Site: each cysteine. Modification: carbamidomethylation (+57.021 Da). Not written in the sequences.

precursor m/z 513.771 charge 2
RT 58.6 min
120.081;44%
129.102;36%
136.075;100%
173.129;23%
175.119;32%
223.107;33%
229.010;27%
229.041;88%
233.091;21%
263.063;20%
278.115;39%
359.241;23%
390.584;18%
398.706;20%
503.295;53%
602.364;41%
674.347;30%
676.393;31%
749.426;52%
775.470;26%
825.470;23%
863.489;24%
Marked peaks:
* 175.12 = y1 +R
* 503.30 = y4 +LTN
* 602.36 = y5 +V
* 749.43 = y6 +F
* 863.49 = y7 +N
* 278.12 = b2 +YN
* 120.08 = imm. F
* 136.08 = imm. Y
Shortlist:
1. YNFVLTNR: 99%
Calculated monoisotopic mass: 1025.5294 Da | Matched intensity: 48% | From protein: Receptor-type tyrosine-protein phosphatase S (PTPRS, Q13332) | Taxon: Homo sapiens | Observed mass: 1025.527 Da | Order not fixed by the main ion series: L5-N7

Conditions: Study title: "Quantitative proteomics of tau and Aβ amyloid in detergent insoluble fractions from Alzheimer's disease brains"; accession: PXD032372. The analysed material came from Homo sapiens. Sample conditions: material: frontal cortex; clinical group: Alzheimer's disease. Digestion enzyme: trypsin. Acquisition: HCD on Orbitrap Eclipse.